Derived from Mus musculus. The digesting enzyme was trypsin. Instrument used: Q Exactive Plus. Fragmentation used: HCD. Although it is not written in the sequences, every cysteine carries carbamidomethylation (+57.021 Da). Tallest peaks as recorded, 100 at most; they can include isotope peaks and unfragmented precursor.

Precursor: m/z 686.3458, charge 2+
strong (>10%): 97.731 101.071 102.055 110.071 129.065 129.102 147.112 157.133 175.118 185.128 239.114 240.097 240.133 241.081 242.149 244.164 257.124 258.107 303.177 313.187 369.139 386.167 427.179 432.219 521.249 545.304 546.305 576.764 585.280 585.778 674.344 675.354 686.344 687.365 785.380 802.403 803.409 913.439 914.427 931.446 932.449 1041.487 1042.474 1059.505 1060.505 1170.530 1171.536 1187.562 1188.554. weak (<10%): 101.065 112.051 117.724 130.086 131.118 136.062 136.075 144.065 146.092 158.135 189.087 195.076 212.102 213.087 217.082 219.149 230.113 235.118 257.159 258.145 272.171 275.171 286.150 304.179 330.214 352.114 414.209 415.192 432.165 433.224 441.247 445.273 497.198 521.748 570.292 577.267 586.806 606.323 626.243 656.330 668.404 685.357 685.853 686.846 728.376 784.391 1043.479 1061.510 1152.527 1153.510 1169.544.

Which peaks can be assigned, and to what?
- 1059.505: y8
- 931.446: y7
- 101.071: imm(Q)
- 686.344: p 2+
- 157.133: a2
- 802.403: y6
- 432.219: y3
- 585.280: y9-H2O 2+
- 303.177: y2
- 545.304: y4
- 1060.505: y8 13C
- 674.344: y5
- 175.118: y1
- 585.778: y9-H2O 2+ 13C
- 185.128: b2
- 932.449: y7 13C
- 240.097: int(QE-H2O)
- 1042.474: y8-NH3
- 313.187: b3
- 1170.530: y9-NH3
- 1187.562: y9
- 803.409: y6 13C
- 257.124: int(QQ)
- 785.380: y6-NH3
- 258.107: int(QE)
- 1171.536: y9-NH3 13C
- 102.055: imm(E)
- 242.149: int(LQ)
- 521.249: y8-H2O 2+
- 913.439: y7-H2O
- 546.305: y4 13C
- 386.167: int(QQE)
- 1041.487: y8-H2O
- 914.427: y7-NH3
- 784.391: y6-H2O
- 1043.479: y8-NH3 13C
- 433.224: y3 13C
- 286.150: y2-NH3
- 414.209: y3-H2O
- 1061.510: y8 13C2
- 230.113: int(QE-CO)
- 686.846: p 2+ 13C
- 1169.544: y9-H2O
- 441.247: b4
- 656.330: y5-H2O
- 570.292: b5
- 304.179: y2 13C
- 415.192: y3-NH3
- 158.135: a2 13C
- 521.748: y8-H2O 2+ 13C

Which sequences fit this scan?
ALQQEQEIEQR
Estimated probability: 0.99

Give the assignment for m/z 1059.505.
Assignment for m/z 1059.505: y8, i.e. the last 8 residues (QEQEIEQR), charge 1+.